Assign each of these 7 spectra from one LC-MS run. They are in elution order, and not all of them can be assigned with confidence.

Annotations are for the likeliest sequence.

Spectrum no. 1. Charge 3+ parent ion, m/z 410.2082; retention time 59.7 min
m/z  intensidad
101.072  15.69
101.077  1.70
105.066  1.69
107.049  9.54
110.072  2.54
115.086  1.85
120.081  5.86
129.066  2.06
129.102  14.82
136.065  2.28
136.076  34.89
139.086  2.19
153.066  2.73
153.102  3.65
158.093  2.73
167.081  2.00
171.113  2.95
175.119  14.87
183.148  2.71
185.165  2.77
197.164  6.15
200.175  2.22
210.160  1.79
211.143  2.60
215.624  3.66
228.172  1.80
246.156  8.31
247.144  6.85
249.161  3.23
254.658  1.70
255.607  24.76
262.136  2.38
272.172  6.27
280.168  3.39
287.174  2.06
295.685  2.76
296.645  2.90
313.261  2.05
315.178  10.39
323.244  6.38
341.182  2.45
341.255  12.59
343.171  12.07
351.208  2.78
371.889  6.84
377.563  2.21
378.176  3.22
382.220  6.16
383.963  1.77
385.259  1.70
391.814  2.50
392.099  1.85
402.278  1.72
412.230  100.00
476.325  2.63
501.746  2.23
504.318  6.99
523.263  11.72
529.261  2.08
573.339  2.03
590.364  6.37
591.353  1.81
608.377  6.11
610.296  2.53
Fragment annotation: 175.119 is y1 +R | 246.156 is y2 +A | 255.607 is y4 2+ +PS(+79.97) | 228.172 is b2 +KV | 341.255 is b3 +I | 504.318 is b4 +Y | 591.353 is b5 +S | 158.093 is y1-NH3 | 315.178 is y3-H3PO4 | 412.230 is y4-H3PO4 | 210.160 is b2-H2O | 211.143 is b2-NH3 | 323.244 is b3-H2O | 573.339 is b5-H2O | 287.174 is b5-H2O 2+ | 200.175 is a2 | 313.261 is a3 | 476.325 is a4 | 101.072 is imm(Q) | 136.076 is imm(Y)
Sequence: KVIYSQPS(+79.97)AR
Probability correct: 0.98
Molecular formula: C51H86N15O18P
Observed mass: 1227.603 Da
Order not fixed by the main ion series: K1-V2, P7-S8

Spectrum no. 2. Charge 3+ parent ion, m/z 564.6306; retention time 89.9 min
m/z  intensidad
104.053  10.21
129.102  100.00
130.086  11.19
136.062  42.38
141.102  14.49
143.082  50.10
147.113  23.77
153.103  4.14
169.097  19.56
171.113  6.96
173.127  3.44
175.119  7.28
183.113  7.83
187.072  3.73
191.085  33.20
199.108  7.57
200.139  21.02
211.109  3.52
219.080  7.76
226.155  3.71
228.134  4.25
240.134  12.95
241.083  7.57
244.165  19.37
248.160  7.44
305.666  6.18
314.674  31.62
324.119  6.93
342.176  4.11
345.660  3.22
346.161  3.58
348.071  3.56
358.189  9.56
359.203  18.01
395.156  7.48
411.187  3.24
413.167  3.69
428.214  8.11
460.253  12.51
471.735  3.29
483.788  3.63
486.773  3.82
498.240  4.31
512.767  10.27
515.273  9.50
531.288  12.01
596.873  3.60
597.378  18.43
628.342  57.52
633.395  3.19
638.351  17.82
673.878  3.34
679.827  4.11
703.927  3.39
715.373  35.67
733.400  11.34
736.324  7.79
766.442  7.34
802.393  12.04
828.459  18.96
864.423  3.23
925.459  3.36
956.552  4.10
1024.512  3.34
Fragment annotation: 175.119 is y1 +R | 359.203 is y3 +PS | 460.253 is y4 +T | 531.288 is y5 +A | 628.342 is y6 +P | 314.674 is y6 2+ | 715.373 is y7 +S | 358.189 is y7 2+ | 828.459 is y8 +L | 956.552 is y9 +K | 736.324 is b6 | 864.423 is b7 +K | 342.176 is y3-NH3 | 305.666 is y6-H2O 2+ | 733.400 is y14-H3PO4 2+ | 428.214 is b4-H3PO4 | 638.351 is b6-H3PO4 | 766.442 is b7-H3PO4 | 483.788 is b9-H3PO4 2+
Sequence: KTES(+79.97)PIKLSPATPSR
Probability correct: 0.75
Could also be: KT(+79.97)ESPIKLSPATPSR (0.25)
Observed mass: 1690.870 Da

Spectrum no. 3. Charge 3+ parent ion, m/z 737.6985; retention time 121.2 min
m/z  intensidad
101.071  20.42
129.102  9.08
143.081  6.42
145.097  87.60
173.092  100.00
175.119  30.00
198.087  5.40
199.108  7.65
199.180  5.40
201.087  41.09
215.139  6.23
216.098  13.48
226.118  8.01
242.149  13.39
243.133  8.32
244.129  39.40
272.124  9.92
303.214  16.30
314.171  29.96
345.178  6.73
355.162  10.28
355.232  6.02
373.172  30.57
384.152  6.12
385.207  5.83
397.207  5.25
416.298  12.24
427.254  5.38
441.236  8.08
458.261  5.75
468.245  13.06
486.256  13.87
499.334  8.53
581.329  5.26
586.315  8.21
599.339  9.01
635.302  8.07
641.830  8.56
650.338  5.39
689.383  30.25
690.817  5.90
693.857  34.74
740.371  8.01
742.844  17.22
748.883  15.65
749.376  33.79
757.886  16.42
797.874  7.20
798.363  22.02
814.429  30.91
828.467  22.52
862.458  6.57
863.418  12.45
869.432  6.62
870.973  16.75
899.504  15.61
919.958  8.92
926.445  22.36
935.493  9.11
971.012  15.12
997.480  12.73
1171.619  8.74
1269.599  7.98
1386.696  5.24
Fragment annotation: 175.119 is y1 +R | 303.214 is y2 +K | 416.298 is y3 +L | 869.432 is y7 | 926.445 is y8 +G | 997.480 is y9 +A | 1269.599 is y12 +GSQ | 635.302 is y12 2+ | 742.844 is y14 2+ +SQ | 863.418 is y16 2+ +LQ | 919.958 is y17 2+ +L | 173.092 is b2 +TA | 244.129 is b3 +A | 373.172 is b4 +E | 486.256 is b5 +L | 599.339 is b6 +L | 814.429 is b8 +QS | 499.334 is y4-H3PO4 | 828.467 is y8-H3PO4 | 899.504 is y9-H3PO4 | 1171.619 is y12-H3PO4 | 586.315 is y12-H3PO4 2+ | 650.338 is y13-H3PO4 2+ | 690.817 is y13-NH3 2+ | 1386.696 is y14-H3PO4 | 693.857 is y14-H3PO4 2+ | 757.886 is y15-H3PO4 2+ | 797.874 is y15-H2O 2+ | 798.363 is y15-NH3 2+ | 870.973 is y17-H3PO4 2+ | 935.493 is y18-H3PO4 2+ | 971.012 is y19-H3PO4 2+ | 226.118 is b3-H2O | 355.162 is b4-H2O | 468.245 is b5-H2O | 581.329 is b6-H2O | 145.097 is a2 | 345.178 is a4 | 458.261 is a5 | 143.081 is AA internal | 198.087 is QS-H2O internal | 201.087 is AE internal | 215.139 is EL-CO internal | 216.098 is QS internal | 242.149 is LQ internal | 243.133 is EL internal | 272.124 is AAE internal | 314.171 is AEL internal | 355.232 is LLQ internal | 385.207 is AAEL internal | 427.254 is AELL internal | 101.071 is imm(Q)
Sequence: TAAELLQSQGSQAGGSQT(+79.97)LKR
Probability correct: 0.80
Could also be: TAAELLQSQGSQAGGS(+79.97)QTLKR (0.15)
Observed mass: 2210.074 Da

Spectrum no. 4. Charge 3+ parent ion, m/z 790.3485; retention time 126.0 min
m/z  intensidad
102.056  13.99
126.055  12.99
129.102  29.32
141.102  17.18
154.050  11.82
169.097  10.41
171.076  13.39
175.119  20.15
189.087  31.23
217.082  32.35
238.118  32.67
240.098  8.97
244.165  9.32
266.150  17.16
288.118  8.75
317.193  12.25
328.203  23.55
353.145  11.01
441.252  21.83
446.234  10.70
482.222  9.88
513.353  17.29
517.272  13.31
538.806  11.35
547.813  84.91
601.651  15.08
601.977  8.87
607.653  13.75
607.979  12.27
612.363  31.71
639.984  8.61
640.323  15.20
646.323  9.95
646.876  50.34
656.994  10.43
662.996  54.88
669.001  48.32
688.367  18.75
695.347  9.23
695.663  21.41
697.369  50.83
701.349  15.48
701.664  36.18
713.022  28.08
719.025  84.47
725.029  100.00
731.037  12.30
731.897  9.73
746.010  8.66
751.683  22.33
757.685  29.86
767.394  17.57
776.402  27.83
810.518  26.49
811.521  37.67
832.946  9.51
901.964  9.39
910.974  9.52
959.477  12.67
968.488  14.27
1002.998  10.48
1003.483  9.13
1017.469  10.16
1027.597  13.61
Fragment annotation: 175.119 is y1 +R | 328.203 is y6 2+ | 441.252 is y8 2+ +PE | 547.813 is y10 2+ +GR | 697.369 is y13 2+ +PSD | 776.402 is y15 2+ +GT | 832.946 is y16 2+ +L | 1017.469 is y19 2+ +DSS(+79.97) | 169.097 is b2 +AP | 538.806 is y10-H2O 2+ | 640.323 is y12-NH3 2+ | 688.367 is y13-H2O 2+ | 767.394 is y15-H2O 2+ | 910.974 is y18-H3PO4 2+ | 968.488 is y19-H3PO4 2+ | 238.118 is b3-H3PO4 | 353.145 is b4-H3PO4 | 141.102 is a2 | 757.685 is precursor-H3PO4 3+ | 102.056 is imm(E)
Sequence: APS(+79.97)DSS(+79.97)LGTPSDGRPELRGPGR
Probability correct: 0.55
Could also be: APS(+79.97)DS(+79.97)SLGTPSDGRPELRGPGR (0.30)
Observed mass: 2368.024 Da

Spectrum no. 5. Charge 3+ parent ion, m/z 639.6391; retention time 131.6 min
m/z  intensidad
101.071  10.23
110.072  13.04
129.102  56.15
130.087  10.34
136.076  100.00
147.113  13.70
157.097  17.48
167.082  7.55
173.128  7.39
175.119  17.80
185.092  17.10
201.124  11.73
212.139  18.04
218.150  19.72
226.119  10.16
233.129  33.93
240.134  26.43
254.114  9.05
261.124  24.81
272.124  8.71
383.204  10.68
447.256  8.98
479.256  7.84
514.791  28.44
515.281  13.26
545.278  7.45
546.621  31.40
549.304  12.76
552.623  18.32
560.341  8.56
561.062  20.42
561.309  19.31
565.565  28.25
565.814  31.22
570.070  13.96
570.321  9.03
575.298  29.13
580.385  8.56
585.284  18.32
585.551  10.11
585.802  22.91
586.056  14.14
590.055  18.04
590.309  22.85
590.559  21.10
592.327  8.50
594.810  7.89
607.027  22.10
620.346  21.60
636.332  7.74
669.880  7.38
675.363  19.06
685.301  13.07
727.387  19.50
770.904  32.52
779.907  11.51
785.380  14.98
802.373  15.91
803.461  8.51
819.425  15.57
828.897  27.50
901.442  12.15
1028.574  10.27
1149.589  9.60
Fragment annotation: 147.113 is y1 +K | 218.150 is y2 +A | 447.256 is y4 +TQ | 560.341 is y5 +L | 675.363 is y6 +D | 803.461 is y7 +K | 1028.574 is y9 +PQ | 514.791 is y9 2+ | 785.380 is y14 2+ | 828.897 is y15 2+ +S | 585.284 is y16 3+ +P | 261.124 is b2 +YP | 129.102 is y1-H2O | 130.087 is y1-NH3 | 201.124 is y2-NH3 | 549.304 is y10-H3PO4 2+ | 636.332 is y12-H3PO4 2+ | 779.907 is y15-H3PO4 2+ | 233.129 is a2 | 254.114 is PSS-H2O internal | 272.124 is PSS internal | 101.071 is imm(Q) | 136.076 is imm(Y)
Sequence: YPSSISSS(+79.97)PQKDLTQAK
Probability correct: 0.85
Could also be: YPSSIS(+79.97)SSPQKDLTQAK (0.05); YPSSISS(+79.97)SPQKDLTQAK (0.05)
Molecular formula: C79H130N21O32P
Observed mass: 1915.895 Da
Order not fixed by the main ion series: S4-S8, P9-Q10, T14-Q15

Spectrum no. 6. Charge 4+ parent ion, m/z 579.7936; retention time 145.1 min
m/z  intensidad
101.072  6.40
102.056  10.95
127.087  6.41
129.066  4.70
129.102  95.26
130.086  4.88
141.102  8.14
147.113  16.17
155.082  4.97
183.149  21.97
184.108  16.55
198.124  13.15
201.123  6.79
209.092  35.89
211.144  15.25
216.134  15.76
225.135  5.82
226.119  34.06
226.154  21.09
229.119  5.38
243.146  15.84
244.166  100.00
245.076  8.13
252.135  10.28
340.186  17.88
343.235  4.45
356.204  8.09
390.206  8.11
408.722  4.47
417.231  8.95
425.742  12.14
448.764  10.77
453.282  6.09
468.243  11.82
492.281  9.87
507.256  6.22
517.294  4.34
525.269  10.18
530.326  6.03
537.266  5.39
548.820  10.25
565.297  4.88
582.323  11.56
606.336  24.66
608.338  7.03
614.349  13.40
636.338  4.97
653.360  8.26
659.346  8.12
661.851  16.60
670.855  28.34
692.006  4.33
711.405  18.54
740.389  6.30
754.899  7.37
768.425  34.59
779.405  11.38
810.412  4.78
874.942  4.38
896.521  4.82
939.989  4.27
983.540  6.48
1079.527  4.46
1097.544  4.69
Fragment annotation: 147.113 is y1 +K | 244.166 is y2 +P | 343.235 is y3 +V | 517.294 is y5 +SS | 614.349 is y6 +P | 711.405 is y7 +P | 356.204 is y7 2+ | 768.425 is y8 +G | 896.521 is y9 +K | 448.764 is y9 2+ | 983.540 is y10 +S | 492.281 is y10 2+ | 548.820 is y11 2+ +L | 606.336 is y12 2+ +D | 670.855 is y13 2+ +E | 692.006 is y19 3+ | 243.146 is b2 +NK | 453.282 is b4 +PL | 582.323 is b5 +E | 129.102 is y1-H2O | 130.086 is y1-NH3 | 226.154 is y2-H2O | 661.851 is y13-H2O 2+ | 754.899 is y15-H3PO4 2+ | 939.989 is y18-H3PO4 2+ | 225.135 is b2-H2O | 226.119 is b2-NH3 | 565.297 is b5-NH3 | 779.405 is b7-H3PO4 | 390.206 is b7-H3PO4 2+ | 127.087 is GP-CO internal | 155.082 is GP internal | 183.149 is PL-CO internal | 198.124 is SK-H2O internal | 201.123 is LS internal | 211.144 is PL internal | 216.134 is SK internal | 229.119 is VE internal | 245.076 is ED internal | 252.135 is GPP internal | 340.186 is PLE internal | 468.243 is PLEQ internal | 101.072 is imm(Q) | 102.056 is imm(E)
Sequence: NKPLEQS(+79.97)VEDLSKGPPSSVPK
Probability correct: 0.99
Molecular formula: C97H163N26O37P
Observed mass: 2315.145 Da
Order not fixed by the main ion series: N1-K2, P3-L4, Q6-V8

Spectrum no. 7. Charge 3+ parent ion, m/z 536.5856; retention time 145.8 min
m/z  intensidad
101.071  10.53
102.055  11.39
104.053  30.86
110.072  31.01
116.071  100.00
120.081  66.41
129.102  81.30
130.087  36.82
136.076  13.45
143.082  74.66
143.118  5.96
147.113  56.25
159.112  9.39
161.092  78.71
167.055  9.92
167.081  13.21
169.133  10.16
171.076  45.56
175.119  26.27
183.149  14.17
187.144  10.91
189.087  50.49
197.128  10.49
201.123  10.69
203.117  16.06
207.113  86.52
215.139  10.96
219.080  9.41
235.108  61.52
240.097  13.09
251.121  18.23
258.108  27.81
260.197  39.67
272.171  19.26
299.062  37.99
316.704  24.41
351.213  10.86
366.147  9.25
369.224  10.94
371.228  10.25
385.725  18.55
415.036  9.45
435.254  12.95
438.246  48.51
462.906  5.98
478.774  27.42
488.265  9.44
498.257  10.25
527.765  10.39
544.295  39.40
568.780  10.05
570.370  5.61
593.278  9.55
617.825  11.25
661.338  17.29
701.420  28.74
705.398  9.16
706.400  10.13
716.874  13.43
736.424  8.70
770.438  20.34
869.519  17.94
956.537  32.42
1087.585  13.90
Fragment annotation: 147.113 is y1 +K | 260.197 is y2 +I | 701.420 is y6 | 351.213 is y6 2+ | 527.765 is y9 2+ +SVS(+79.97) | 593.278 is y10 2+ +M | 189.087 is b2 +ST | 129.102 is y1-H2O | 130.087 is y1-NH3 | 371.228 is y3-H2O | 770.438 is y7-H3PO4 | 385.725 is y7-H3PO4 2+ | 435.254 is y8-H3PO4 2+ | 956.537 is y9-H3PO4 | 478.774 is y9-H3PO4 2+ | 1087.585 is y10-H3PO4 | 544.295 is y10-H3PO4 2+ | 617.825 is y11-H3PO4 2+ | 661.338 is y12-H3PO4 2+ | 171.076 is b2-H2O | 258.108 is b3-H2O | 161.092 is a2 | 207.113 is SF-CO internal | 219.080 is MS internal | 235.108 is SF internal | 366.147 is SFM internal | 102.055 is imm(E) | 104.053 is imm(M) | 120.081 is imm(F)
Sequence: STSFMSVS(+79.97)PSKEIK
Probability correct: 0.99
Molecular formula: C66H111N16O26PS
Observed mass: 1606.735 Da
Order not fixed by the main ion series: S1-T2, S3-F4, S6-S8, P9-E12

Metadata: Sample from Homo sapiens. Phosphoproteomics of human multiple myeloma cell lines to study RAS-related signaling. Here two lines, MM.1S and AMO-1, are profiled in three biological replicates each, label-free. Experimental condition: health: multiple myeloma; strain: MM.1S; extract: phosphopeptide enrichment (Fe3+-IMAC). The enzyme used for digestion was trypsin. Acquired on Q Exactive Plus with HCD.